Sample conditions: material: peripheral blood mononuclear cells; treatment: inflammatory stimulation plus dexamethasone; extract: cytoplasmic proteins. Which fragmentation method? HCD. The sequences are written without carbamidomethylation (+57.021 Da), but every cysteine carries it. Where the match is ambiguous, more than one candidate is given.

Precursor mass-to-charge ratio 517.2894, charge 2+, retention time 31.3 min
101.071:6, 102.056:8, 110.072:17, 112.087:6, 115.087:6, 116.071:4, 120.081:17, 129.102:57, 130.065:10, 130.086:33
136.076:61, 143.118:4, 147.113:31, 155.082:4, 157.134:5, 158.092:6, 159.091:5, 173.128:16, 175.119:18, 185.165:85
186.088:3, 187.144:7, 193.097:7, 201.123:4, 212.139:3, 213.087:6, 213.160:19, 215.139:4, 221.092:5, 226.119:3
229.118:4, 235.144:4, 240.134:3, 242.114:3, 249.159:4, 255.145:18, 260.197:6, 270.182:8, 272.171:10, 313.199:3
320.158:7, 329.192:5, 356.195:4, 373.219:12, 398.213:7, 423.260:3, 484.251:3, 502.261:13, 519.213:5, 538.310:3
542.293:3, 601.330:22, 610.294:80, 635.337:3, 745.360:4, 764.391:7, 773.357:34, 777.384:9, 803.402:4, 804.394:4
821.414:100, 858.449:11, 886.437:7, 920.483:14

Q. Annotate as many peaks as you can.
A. 102.056 is imm E; 112.087 is imm R-NH3; 136.076 is imm Y; 158.092 is y1-NH3; 175.119 is y1; 185.165 is a2; 193.097 is internal GY-CO; 201.123 is internal VE-CO; 213.160 is b2; 221.092 is internal GY; 229.118 is internal VE; 255.145 is y2-NH3; 270.182 is b3; 272.171 is y2; 320.158 is internal VGY; 356.195 is y3-NH3; 373.219 is y3; 484.251 is y4-H2O; 502.261 is y4; 601.330 is y5; 764.391 is y6; 803.402 is y7-H2O; 804.394 is y7-NH3; 821.414 is y7; 920.483 is y8

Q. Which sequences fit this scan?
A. IVGYVETPR - 99%

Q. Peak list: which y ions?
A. y1, y2, y3, y4, y5, y6, y7 and y8.

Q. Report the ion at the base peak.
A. That peak, m/z 821.414, is y7: the last 7 residues (GYVETPR), charge 1+.

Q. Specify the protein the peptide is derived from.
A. Large ribosomal subunit protein uL3 (RPL3, P39023), residues 89 to 97.